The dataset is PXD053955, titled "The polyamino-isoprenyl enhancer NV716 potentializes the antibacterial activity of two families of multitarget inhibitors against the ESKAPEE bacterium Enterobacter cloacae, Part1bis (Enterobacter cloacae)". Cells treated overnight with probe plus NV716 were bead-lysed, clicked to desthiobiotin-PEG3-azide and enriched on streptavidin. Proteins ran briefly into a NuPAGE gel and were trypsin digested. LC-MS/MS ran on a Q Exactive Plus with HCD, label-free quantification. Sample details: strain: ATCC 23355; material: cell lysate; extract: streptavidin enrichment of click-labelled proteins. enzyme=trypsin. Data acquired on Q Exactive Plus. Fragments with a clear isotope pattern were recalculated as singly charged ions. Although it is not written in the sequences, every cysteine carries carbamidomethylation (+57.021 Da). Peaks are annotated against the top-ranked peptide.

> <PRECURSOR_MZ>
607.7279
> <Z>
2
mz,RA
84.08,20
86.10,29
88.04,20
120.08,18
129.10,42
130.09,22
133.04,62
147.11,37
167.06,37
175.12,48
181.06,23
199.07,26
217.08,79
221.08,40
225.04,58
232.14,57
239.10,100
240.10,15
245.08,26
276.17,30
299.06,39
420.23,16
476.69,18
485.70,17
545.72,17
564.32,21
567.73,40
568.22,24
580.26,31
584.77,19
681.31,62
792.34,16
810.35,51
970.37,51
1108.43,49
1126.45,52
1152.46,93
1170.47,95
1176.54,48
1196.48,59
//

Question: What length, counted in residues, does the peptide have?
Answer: 9 residues.

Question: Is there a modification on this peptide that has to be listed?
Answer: None to report.

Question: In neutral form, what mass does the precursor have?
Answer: 1213.441 Da, obtained as 2 × (m/z − 1.00728).

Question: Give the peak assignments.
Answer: 84.08 [imm(K-NH3)]; 86.10 [imm(L/I)]; 88.04 [a1]; 129.10 [y1-H2O]; 130.09 [y1-NH3]; 133.04 [imm(C(cam))]; 147.11 [y1]; 217.08 [a2]; 245.08 [b2]; 420.23 [y3]; 476.69 [y7-H2O++]; 485.70 [y7++]; 580.26 [y4]; 681.31 [y5]; 792.34 [y6-H2O]; 810.35 [y6]; 970.37 [y7]

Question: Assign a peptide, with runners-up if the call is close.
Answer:
  DECETCCIK 99%

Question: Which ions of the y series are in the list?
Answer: y1, y3, y4, y5, y6 and y7.

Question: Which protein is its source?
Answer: Ubiquinone biosynthesis protein UbiV (ubiV, A0A3R9ALD9), residues 191 to 199 (not unique: other genes encoding it, 1).